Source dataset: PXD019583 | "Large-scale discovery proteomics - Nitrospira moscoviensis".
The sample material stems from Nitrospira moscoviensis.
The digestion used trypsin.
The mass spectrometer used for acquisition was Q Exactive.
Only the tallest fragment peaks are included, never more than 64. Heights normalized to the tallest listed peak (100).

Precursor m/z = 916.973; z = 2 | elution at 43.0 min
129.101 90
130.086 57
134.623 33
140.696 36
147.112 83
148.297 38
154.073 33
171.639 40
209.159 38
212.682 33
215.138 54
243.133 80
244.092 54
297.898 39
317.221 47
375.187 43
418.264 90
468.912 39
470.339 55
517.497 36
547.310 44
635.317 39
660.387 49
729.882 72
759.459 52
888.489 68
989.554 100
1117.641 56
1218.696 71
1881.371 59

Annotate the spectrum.
y1-H2O (129.101), y1-NH3 (130.086), y1 (147.112), a2 (215.138), b2 (243.133), int. DQ (244.092), y3 (317.221), y4 (418.264), y5 (547.310), b11-NH3^2 (635.317), y6 (660.387), y13-NH3^2 (729.882), y7 (759.459), y8 (888.489), y9 (989.554), y10 (1117.641), y11 (1218.696)

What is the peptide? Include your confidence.
LEDQETKTEVLETGIK, very high, 99%

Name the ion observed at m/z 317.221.
The ion at m/z 317.221 is y3, corresponding to the last 3 residues (GIK), charge 1+.